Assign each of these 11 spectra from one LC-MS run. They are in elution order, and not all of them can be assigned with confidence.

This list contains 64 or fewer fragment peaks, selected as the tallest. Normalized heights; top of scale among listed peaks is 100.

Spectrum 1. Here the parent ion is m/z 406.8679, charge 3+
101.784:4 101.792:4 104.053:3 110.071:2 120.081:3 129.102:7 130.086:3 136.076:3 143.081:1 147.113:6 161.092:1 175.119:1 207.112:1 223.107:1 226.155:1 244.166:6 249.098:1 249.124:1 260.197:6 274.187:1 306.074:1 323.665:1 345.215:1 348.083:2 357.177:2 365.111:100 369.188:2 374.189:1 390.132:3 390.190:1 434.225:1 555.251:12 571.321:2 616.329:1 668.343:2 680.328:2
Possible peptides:
1. TSYAQHQ(deam)QVR (confidence 30%)
2. TSYAQHQQ(deam)VR (confidence 25%)
3. GVSMPNM(ox)LEPK (confidence 5%)
Labelled peaks for the first candidate:
101.784 4 unknown
101.792 4 unknown
104.053 3 unknown
110.071 2 H immonium
120.081 3 unknown
129.102 7 unknown
130.086 3 unknown
136.076 3 Y immonium
143.081 1 unknown
147.113 6 unknown
161.092 1 a2
175.119 1 y1
207.112 1 unknown
223.107 1 unknown
226.155 1 unknown
244.166 6 unknown
249.098 1 unknown
249.124 1 unknown
260.197 6 unknown
274.187 1 y2
306.074 1 unknown
323.665 1 unknown
345.215 1 unknown
348.083 2 unknown
357.177 2 unknown
365.111 100 unknown
369.188 2 unknown
374.189 1 unknown
390.132 3 unknown
390.190 1 y6-NH3++
434.225 1 y7++
555.251 12 unknown
571.321 2 unknown
616.329 1 unknown
668.343 2 y5
680.328 2 unknown

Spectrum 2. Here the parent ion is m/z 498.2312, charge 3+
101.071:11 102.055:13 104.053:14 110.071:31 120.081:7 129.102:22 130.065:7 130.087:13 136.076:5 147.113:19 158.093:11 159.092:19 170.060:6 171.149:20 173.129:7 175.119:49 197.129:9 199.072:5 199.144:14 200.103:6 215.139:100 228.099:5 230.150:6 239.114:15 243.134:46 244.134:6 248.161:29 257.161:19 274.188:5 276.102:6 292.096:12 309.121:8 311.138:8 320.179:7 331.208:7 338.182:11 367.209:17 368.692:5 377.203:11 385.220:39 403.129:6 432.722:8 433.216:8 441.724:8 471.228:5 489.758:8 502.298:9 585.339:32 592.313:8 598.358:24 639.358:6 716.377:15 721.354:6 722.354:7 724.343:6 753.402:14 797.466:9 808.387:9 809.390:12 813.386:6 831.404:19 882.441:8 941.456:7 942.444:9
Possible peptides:
1. LESGM(ox)QN(deam)MSIHTK (confidence 98%)
Modified residues: oxidation on M5 and deamidation on N7 | Monoisotopic mass: 1491.6698 Da
Labelled peaks:
101.071 11 Q immonium
102.055 13 E immonium
104.053 14 M immonium
110.071 31 H immonium
120.081 7 unknown
129.102 22 y1-H2O
130.065 7 unknown
130.087 13 y1-NH3
136.076 5 unknown
147.113 19 y1
158.093 11 unknown
159.092 19 unknown
170.060 6 unknown
171.149 20 unknown
173.129 7 unknown
175.119 49 unknown
197.129 9 unknown
199.072 5 unknown
199.144 14 unknown
200.103 6 unknown
215.139 100 a2
228.099 5 unknown
230.150 6 y2-H2O
239.114 15 internal HT
243.134 46 b2
244.134 6 unknown
248.161 29 y2
257.161 19 unknown
274.188 5 unknown
276.102 6 internal M(ox)Q
292.096 12 internal SGM(ox)
309.121 8 unknown
311.138 8 unknown
320.179 7 unknown
331.208 7 unknown
338.182 11 internal SIH
367.209 17 y3-H2O
368.692 5 unknown
377.203 11 unknown
385.220 39 y3
403.129 6 unknown
432.722 8 unknown
433.216 8 unknown
441.724 8 unknown
471.228 5 y8-H2O++
489.758 8 unknown
502.298 9 unknown
585.339 32 y5
592.313 8 unknown
598.358 24 unknown
639.358 6 unknown
716.377 15 y6
721.354 6 unknown
722.354 7 unknown
724.343 6 unknown
753.402 14 unknown
797.466 9 unknown
808.387 9 unknown
809.390 12 unknown
813.386 6 y7-H2O
831.404 19 y7
882.441 8 unknown
941.456 7 y8-H2O
942.444 9 y8-NH3

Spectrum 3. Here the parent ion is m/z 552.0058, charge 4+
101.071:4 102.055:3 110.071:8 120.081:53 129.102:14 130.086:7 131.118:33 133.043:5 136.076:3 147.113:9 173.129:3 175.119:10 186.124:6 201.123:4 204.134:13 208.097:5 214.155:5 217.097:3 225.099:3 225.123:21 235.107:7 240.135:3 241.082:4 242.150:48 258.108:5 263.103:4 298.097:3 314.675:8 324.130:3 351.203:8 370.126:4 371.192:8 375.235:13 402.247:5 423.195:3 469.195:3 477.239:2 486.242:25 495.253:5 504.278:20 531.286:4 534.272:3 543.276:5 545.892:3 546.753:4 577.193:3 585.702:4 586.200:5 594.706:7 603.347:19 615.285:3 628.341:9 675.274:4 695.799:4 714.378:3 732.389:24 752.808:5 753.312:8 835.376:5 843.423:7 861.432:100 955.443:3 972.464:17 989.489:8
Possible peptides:
1. N(deam)HAVVC(cam)QGC(cam)HNAIDPEVQR (confidence 60%)
Labelled peaks:
101.071 4 Q immonium
102.055 3 E immonium
110.071 8 H immonium
120.081 53 unknown
129.102 14 unknown
130.086 7 unknown
131.118 33 unknown
133.043 5 C(cam) immonium
136.076 3 unknown
147.113 9 unknown
173.129 3 unknown
175.119 10 y1
186.124 6 unknown
201.123 4 unknown
204.134 13 unknown
208.097 5 unknown
214.155 5 unknown
217.097 3 unknown
225.099 3 a2
225.123 21 unknown
235.107 7 unknown
240.135 3 unknown
241.082 4 unknown
242.150 48 unknown
258.108 5 unknown
263.103 4 unknown
298.097 3 unknown
314.675 8 y5++
324.130 3 b3
351.203 8 unknown
370.126 4 unknown
371.192 8 unknown
375.235 13 unknown
402.247 5 y3
423.195 3 b4
469.195 3 unknown
477.239 2 unknown
486.242 25 unknown
495.253 5 unknown
504.278 20 unknown
531.286 4 y4
534.272 3 unknown
543.276 5 unknown
545.892 3 unknown
546.753 4 unknown
577.193 3 unknown
585.702 4 unknown
586.200 5 unknown
594.706 7 unknown
603.347 19 unknown
615.285 3 unknown
628.341 9 y5
675.274 4 b12++
695.799 4 unknown
714.378 3 unknown
732.389 24 unknown
752.808 5 unknown
753.312 8 unknown
835.376 5 unknown
843.423 7 unknown
861.432 100 unknown
955.443 3 unknown
972.464 17 unknown
989.489 8 unknown

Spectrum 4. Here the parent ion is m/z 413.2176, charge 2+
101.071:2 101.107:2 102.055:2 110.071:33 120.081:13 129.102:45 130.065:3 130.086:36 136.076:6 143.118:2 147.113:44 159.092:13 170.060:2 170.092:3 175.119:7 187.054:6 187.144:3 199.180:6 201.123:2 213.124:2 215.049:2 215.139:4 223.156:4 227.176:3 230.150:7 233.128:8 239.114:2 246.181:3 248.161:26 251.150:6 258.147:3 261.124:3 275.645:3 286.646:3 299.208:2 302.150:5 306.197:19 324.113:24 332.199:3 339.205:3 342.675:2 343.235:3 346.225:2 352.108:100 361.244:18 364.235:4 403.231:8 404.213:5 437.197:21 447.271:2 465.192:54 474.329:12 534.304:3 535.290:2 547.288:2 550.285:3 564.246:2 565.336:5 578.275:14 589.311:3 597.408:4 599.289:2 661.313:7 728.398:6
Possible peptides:
1. C(pyrocam)AHILTK (confidence 75%)
Labelled peaks:
101.071 2 unknown
101.107 2 K immonium
102.055 2 unknown
110.071 33 H immonium
120.081 13 unknown
129.102 45 y1-H2O
130.065 3 unknown
130.086 36 y1-NH3
136.076 6 unknown
143.118 2 unknown
147.113 44 y1
159.092 13 unknown
170.060 2 unknown
170.092 3 unknown
175.119 7 unknown
187.054 6 a2
187.144 3 internal LT-CO
199.180 6 internal IL-CO
201.123 2 unknown
213.124 2 unknown
215.049 2 b2
215.139 4 internal LT
223.156 4 internal HI-CO
227.176 3 internal IL
230.150 7 y2-H2O
233.128 8 unknown
239.114 2 unknown
246.181 3 unknown
248.161 26 y2
251.150 6 internal HI
258.147 3 unknown
261.124 3 unknown
275.645 3 unknown
286.646 3 unknown
299.208 2 unknown
302.150 5 unknown
306.197 19 y5++
324.113 24 a3
332.199 3 unknown
339.205 3 unknown
342.675 2 unknown
343.235 3 y3-H2O
346.225 2 unknown
352.108 100 b3
361.244 18 y3
364.235 4 internal HIL
403.231 8 unknown
404.213 5 parent-H2O++
437.197 21 a4
447.271 2 unknown
465.192 54 b4
474.329 12 y4
534.304 3 unknown
535.290 2 unknown
547.288 2 unknown
550.285 3 a5
564.246 2 unknown
565.336 5 unknown
578.275 14 b5
589.311 3 unknown
597.408 4 unknown
599.289 2 unknown
661.313 7 b6-H2O
728.398 6 unknown

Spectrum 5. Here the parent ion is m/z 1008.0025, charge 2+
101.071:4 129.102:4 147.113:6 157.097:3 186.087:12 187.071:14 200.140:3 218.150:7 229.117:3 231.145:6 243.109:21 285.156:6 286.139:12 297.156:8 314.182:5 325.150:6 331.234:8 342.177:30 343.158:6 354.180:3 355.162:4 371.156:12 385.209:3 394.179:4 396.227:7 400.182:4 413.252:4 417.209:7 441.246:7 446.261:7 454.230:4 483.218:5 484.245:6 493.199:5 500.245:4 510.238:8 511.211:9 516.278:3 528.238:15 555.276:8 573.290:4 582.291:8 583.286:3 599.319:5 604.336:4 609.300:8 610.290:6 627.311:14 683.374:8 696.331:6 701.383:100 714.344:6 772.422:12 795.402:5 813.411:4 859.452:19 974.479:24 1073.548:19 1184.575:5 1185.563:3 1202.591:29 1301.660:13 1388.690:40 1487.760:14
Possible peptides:
1. GQ(deam)VGGQVSVEVDSAPGTDLAK (confidence 95%)
Modified residues: deamidation on Q2 | Monoisotopic mass: 2013.9855 Da
Labelled peaks:
101.071 4 Q immonium
129.102 4 y1-H2O
147.113 6 y1
157.097 3 internal VG
186.087 12 internal GQ
187.071 14 b2
200.140 3 y2-H2O
218.150 7 y2
229.117 3 internal Q(deam)V
231.145 6 unknown
243.109 21 internal GGQ
285.156 6 internal GQV
286.139 12 b3
297.156 8 unknown
314.182 5 unknown
325.150 6 b4-H2O
331.234 8 y3
342.177 30 internal VGGQ
343.158 6 b4
354.180 3 unknown
355.162 4 unknown
371.156 12 internal DSAP
385.209 3 unknown
394.179 4 unknown
396.227 7 unknown
400.182 4 b5
413.252 4 unknown
417.209 7 unknown
441.246 7 unknown
446.261 7 y4
454.230 4 unknown
483.218 5 unknown
484.245 6 unknown
493.199 5 unknown
500.245 4 a6
510.238 8 unknown
511.211 9 b6-NH3
516.278 3 unknown
528.238 15 b6
555.276 8 internal PGTDLA
573.290 4 unknown
582.291 8 unknown
583.286 3 unknown
599.319 5 a7
604.336 4 y6
609.300 8 b7-H2O
610.290 6 b7-NH3
627.311 14 b7
683.374 8 y7-H2O
696.331 6 b8-H2O
701.383 100 y7
714.344 6 b8
772.422 12 y8
795.402 5 b9-H2O
813.411 4 b9
859.452 19 y9
974.479 24 y10
1073.548 19 y11
1184.575 5 y12-H2O
1185.563 3 y12-NH3
1202.591 29 y12
1301.660 13 y13
1388.690 40 y14
1487.760 14 y15

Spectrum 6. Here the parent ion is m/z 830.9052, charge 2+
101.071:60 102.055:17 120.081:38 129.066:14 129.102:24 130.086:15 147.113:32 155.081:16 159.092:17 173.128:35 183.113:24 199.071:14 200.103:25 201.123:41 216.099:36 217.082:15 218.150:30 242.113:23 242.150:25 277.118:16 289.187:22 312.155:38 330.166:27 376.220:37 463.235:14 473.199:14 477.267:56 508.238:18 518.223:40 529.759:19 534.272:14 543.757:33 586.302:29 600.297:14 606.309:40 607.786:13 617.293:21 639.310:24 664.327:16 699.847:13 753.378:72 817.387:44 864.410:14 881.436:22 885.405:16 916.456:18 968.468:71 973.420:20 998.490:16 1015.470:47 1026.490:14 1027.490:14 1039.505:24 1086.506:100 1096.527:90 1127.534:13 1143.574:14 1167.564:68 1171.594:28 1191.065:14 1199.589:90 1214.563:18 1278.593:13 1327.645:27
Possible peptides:
1. (cam)-SPFEVQVGPEAGMQK (confidence 75%)
Labelled peaks:
101.071 60 Q immonium
102.055 17 E immonium
120.081 38 F immonium
129.066 14 unknown
129.102 24 y1-H2O
130.086 15 y1-NH3
147.113 32 y1
155.081 16 unknown
159.092 17 unknown
173.128 35 unknown
183.113 24 unknown
199.071 14 unknown
200.103 25 unknown
201.123 41 unknown
216.099 36 unknown
217.082 15 unknown
218.150 30 unknown
242.113 23 b2
242.150 25 unknown
277.118 16 unknown
289.187 22 unknown
312.155 38 unknown
330.166 27 unknown
376.220 37 unknown
463.235 14 y4
473.199 14 unknown
477.267 56 unknown
508.238 18 unknown
518.223 40 b4
529.759 19 unknown
534.272 14 y5
543.757 33 unknown
586.302 29 unknown
600.297 14 unknown
606.309 40 unknown
607.786 13 unknown
617.293 21 b5
639.310 24 unknown
664.327 16 unknown
699.847 13 unknown
753.378 72 unknown
817.387 44 y8
864.410 14 unknown
881.436 22 unknown
885.405 16 unknown
916.456 18 y9
968.468 71 unknown
973.420 20 unknown
998.490 16 b9
1015.470 47 unknown
1026.490 14 unknown
1027.490 14 y10-NH3
1039.505 24 unknown
1086.506 100 unknown
1096.527 90 unknown
1127.534 13 b10
1143.574 14 y11
1167.564 68 unknown
1171.594 28 unknown
1191.065 14 unknown
1199.589 90 unknown
1214.563 18 unknown
1278.593 13 unknown
1327.645 27 unknown

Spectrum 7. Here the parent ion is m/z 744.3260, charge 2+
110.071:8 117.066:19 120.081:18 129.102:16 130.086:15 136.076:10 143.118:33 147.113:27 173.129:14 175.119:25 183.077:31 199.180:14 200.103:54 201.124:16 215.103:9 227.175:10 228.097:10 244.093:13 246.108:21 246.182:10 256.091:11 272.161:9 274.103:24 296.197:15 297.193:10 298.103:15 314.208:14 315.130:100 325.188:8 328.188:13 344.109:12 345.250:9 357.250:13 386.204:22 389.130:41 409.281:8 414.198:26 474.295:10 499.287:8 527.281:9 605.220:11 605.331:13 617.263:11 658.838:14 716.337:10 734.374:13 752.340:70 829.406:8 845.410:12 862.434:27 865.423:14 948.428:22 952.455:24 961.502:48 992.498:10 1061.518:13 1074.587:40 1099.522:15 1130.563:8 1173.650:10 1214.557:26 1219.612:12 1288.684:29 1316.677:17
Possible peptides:
1. (cam)-SEDFSLPAYMDR (confidence 70%)
Labelled peaks:
110.071 8 unknown
117.066 19 a1
120.081 18 F immonium
129.102 16 unknown
130.086 15 unknown
136.076 10 Y immonium
143.118 33 unknown
147.113 27 unknown
173.129 14 unknown
175.119 25 y1
183.077 31 unknown
199.180 14 unknown
200.103 54 unknown
201.124 16 unknown
215.103 9 unknown
227.175 10 unknown
228.097 10 unknown
244.093 13 unknown
246.108 21 a2
246.182 10 unknown
256.091 11 b2-H2O
272.161 9 unknown
274.103 24 b2
296.197 15 unknown
297.193 10 unknown
298.103 15 unknown
314.208 14 unknown
315.130 100 unknown
325.188 8 unknown
328.188 13 unknown
344.109 12 unknown
345.250 9 unknown
357.250 13 unknown
386.204 22 unknown
389.130 41 b3
409.281 8 unknown
414.198 26 unknown
474.295 10 unknown
499.287 8 unknown
527.281 9 unknown
605.220 11 b5-H2O
605.331 13 unknown
617.263 11 unknown
658.838 14 unknown
716.337 10 unknown
734.374 13 unknown
752.340 70 y6
829.406 8 unknown
845.410 12 unknown
862.434 27 unknown
865.423 14 y7
948.428 22 unknown
952.455 24 y8
961.502 48 unknown
992.498 10 unknown
1061.518 13 unknown
1074.587 40 unknown
1099.522 15 y9
1130.563 8 unknown
1173.650 10 unknown
1214.557 26 y10
1219.612 12 unknown
1288.684 29 unknown
1316.677 17 unknown

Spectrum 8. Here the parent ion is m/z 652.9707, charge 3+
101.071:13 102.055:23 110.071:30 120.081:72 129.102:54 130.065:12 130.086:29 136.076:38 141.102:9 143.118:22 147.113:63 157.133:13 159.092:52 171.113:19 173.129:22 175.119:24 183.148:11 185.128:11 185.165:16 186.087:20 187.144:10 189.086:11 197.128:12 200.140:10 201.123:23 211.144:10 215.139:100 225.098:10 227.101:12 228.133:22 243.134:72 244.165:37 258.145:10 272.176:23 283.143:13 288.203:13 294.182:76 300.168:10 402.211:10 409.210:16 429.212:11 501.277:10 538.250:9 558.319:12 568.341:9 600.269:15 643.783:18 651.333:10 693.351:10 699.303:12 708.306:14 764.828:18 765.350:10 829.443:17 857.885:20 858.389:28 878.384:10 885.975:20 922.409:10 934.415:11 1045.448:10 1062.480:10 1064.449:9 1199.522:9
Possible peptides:
1. IEWLESHQDAD(-h2o)IEDFK (confidence 45%)
2. IEWLESHQD(-h2o)ADIEDFK (confidence 45%)
Too few site-determining ions to place the modification firmly.
Labelled peaks for the first candidate:
101.071 13 Q immonium
102.055 23 E immonium
110.071 30 H immonium
120.081 72 F immonium
129.102 54 y1-H2O
130.065 12 unknown
130.086 29 y1-NH3
136.076 38 unknown
141.102 9 unknown
143.118 22 unknown
147.113 63 y1
157.133 13 unknown
159.092 52 W immonium
171.113 19 unknown
173.129 22 unknown
175.119 24 unknown
183.148 11 unknown
185.128 11 unknown
185.165 16 unknown
186.087 20 unknown
187.144 10 unknown
189.086 11 unknown
197.128 12 unknown
200.140 10 unknown
201.123 23 unknown
211.144 10 unknown
215.139 100 a2
225.098 10 internal SH
227.101 12 unknown
228.133 22 unknown
243.134 72 b2
244.165 37 unknown
258.145 10 unknown
272.176 23 internal WL-CO
283.143 13 unknown
288.203 13 unknown
294.182 76 y2
300.168 10 internal WL
402.211 10 unknown
409.210 16 y3
429.212 11 b3
501.277 10 unknown
538.250 9 y4
558.319 12 unknown
568.341 9 unknown
600.269 15 y10++
643.783 18 y11++
651.333 10 y5
693.351 10 unknown
699.303 12 y12-H2O++
708.306 14 y12++
764.828 18 unknown
765.350 10 unknown
829.443 17 unknown
857.885 20 y14++
858.389 28 y14++ isotope
878.384 10 unknown
885.975 20 unknown
922.409 10 y15++
934.415 11 y8
1045.448 10 y9-NH3
1062.480 10 y9
1064.449 9 unknown
1199.522 9 y10

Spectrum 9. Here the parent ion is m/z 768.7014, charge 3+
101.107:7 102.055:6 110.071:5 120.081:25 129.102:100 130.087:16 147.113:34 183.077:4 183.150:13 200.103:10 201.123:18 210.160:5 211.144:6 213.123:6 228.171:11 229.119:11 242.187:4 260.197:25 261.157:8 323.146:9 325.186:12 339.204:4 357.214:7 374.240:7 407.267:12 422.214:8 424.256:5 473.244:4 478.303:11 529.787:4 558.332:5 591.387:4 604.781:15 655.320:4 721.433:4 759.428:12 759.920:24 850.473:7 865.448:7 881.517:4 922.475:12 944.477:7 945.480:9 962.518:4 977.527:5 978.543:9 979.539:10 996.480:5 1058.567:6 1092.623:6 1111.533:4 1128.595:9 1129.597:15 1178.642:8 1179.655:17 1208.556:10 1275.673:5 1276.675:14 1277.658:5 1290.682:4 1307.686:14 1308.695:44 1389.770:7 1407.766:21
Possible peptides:
1. AQPVQVAEGSEPDGFW(diox)EALGGK (confidence 35%)
Labelled peaks:
101.107 7 K immonium
102.055 6 E immonium
110.071 5 unknown
120.081 25 F immonium
129.102 100 y1-H2O
130.087 16 y1-NH3
147.113 34 y1
183.077 4 b2-NH3
183.150 13 unknown
200.103 10 b2
201.123 18 unknown
210.160 5 unknown
211.144 6 unknown
213.123 6 unknown
228.171 11 unknown
229.119 11 unknown
242.187 4 unknown
260.197 25 unknown
261.157 8 y3
323.146 9 unknown
325.186 12 unknown
339.204 4 unknown
357.214 7 y4-NH3
374.240 7 y4
407.267 12 unknown
422.214 8 unknown
424.256 5 unknown
473.244 4 unknown
478.303 11 unknown
529.787 4 unknown
558.332 5 unknown
591.387 4 unknown
604.781 15 y11++
655.320 4 unknown
721.433 4 unknown
759.428 12 unknown
759.920 24 unknown
850.473 7 unknown
865.448 7 unknown
881.517 4 unknown
922.475 12 unknown
944.477 7 unknown
945.480 9 unknown
962.518 4 unknown
977.527 5 unknown
978.543 9 unknown
979.539 10 unknown
996.480 5 y9
1058.567 6 unknown
1092.623 6 unknown
1111.533 4 unknown
1128.595 9 unknown
1129.597 15 unknown
1178.642 8 unknown
1179.655 17 unknown
1208.556 10 y11
1275.673 5 unknown
1276.675 14 unknown
1277.658 5 unknown
1290.682 4 unknown
1307.686 14 unknown
1308.695 44 unknown
1389.770 7 unknown
1407.766 21 unknown

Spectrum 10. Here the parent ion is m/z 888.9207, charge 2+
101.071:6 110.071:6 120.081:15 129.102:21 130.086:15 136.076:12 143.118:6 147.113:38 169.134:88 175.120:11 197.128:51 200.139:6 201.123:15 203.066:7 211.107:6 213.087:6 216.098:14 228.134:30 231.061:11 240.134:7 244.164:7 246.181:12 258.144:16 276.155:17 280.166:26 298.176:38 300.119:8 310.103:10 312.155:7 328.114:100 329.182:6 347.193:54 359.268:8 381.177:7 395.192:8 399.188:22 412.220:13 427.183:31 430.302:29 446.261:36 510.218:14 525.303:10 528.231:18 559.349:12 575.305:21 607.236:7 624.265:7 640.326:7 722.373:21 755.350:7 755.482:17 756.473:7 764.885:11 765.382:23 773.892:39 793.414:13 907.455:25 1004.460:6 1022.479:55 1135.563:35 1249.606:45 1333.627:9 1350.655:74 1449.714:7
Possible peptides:
1. DDPVTNLN(deam)NAFEVAEK (confidence 95%)
Modified residues: deamidation on N8 | Monoisotopic mass: 1775.8214 Da
Labelled peaks:
101.071 6 unknown
110.071 6 unknown
120.081 15 F immonium
129.102 21 y1-H2O
130.086 15 y1-NH3
136.076 12 unknown
143.118 6 unknown
147.113 38 y1
169.134 88 internal PV-CO
175.120 11 unknown
197.128 51 internal PV
200.139 6 internal NL-CO
201.123 15 internal VT
203.066 7 a2
211.107 6 unknown
213.087 6 internal DP
216.098 14 internal TN
228.134 30 internal NL
231.061 11 b2
240.134 7 unknown
244.164 7 unknown
246.181 12 unknown
258.144 16 y2-H2O
276.155 17 y2
280.166 26 internal PVT-H2O
298.176 38 internal PVT
300.119 8 a3
310.103 10 b3-H2O
312.155 7 internal DPV
328.114 100 b3
329.182 6 y3-H2O
347.193 54 y3
359.268 8 unknown
381.177 7 unknown
395.192 8 unknown
399.188 22 a4
412.220 13 internal PVTN
427.183 31 b4
430.302 29 unknown
446.261 36 y4
510.218 14 b5-H2O
525.303 10 internal PVTNL
528.231 18 b5
559.349 12 unknown
575.305 21 y5
607.236 7 unknown
624.265 7 b6-H2O
640.326 7 internal PVTNLN(deam)
722.373 21 y6
755.350 7 unknown
755.482 17 unknown
756.473 7 unknown
764.885 11 y14-H2O++
765.382 23 y14-NH3++
773.892 39 y14++
793.414 13 y7
907.455 25 y8
1004.460 6 y9-H2O
1022.479 55 y9
1135.563 35 y10
1249.606 45 y11
1333.627 9 y12-NH3
1350.655 74 y12
1449.714 7 y13

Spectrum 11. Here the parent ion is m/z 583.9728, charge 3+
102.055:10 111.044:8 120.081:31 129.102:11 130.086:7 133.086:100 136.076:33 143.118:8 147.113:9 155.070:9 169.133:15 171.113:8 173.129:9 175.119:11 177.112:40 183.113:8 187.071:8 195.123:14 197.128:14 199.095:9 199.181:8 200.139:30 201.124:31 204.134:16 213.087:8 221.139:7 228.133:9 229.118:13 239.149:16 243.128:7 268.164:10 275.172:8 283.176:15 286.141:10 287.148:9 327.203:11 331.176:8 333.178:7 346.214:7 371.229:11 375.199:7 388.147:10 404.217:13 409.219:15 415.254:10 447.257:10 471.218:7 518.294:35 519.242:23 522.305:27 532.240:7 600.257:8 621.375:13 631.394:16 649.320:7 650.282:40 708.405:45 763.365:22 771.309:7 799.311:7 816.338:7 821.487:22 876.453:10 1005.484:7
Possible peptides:
1. (cam)-GLGTDEDAIISVLAYR (confidence 35%)
2. GLGTDE(cam)DAIISVLAYR (confidence 5%)
3. GLGTDED(cam)AIISVLAYR (confidence 5%)
4. GLGTD(cam)EDAIISVLAYR (confidence 5%)
Too few site-determining ions to place the modification firmly.
Labelled peaks for the first candidate:
102.055 10 E immonium
111.044 8 unknown
120.081 31 unknown
129.102 11 unknown
130.086 7 unknown
133.086 100 unknown
136.076 33 Y immonium
143.118 8 unknown
147.113 9 unknown
155.070 9 unknown
169.133 15 unknown
171.113 8 unknown
173.129 9 unknown
175.119 11 y1
177.112 40 unknown
183.113 8 unknown
187.071 8 unknown
195.123 14 unknown
197.128 14 unknown
199.095 9 unknown
199.181 8 unknown
200.139 30 a2
201.124 31 unknown
204.134 16 unknown
213.087 8 unknown
221.139 7 unknown
228.133 9 b2
229.118 13 unknown
239.149 16 unknown
243.128 7 unknown
268.164 10 unknown
275.172 8 unknown
283.176 15 unknown
286.141 10 unknown
287.148 9 unknown
327.203 11 unknown
331.176 8 unknown
333.178 7 unknown
346.214 7 unknown
371.229 11 internal SVLA
375.199 7 unknown
388.147 10 unknown
404.217 13 unknown
409.219 15 y3
415.254 10 unknown
447.257 10 internal VLAY
471.218 7 unknown
518.294 35 unknown
519.242 23 unknown
522.305 27 y4
532.240 7 unknown
600.257 8 unknown
621.375 13 y5
631.394 16 unknown
649.320 7 unknown
650.282 40 unknown
708.405 45 y6
763.365 22 unknown
771.309 7 unknown
799.311 7 unknown
816.338 7 b8
821.487 22 y7
876.453 10 unknown
1005.484 7 unknown

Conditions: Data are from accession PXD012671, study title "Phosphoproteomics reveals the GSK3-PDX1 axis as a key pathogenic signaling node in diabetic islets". The study covers Homo sapiens and Mus musculus. Recorded for this sample: material: pancreatic islets. Cleaved with trypsin. Fragmentation was carried out by HCD, with Q Exactive as the instrument.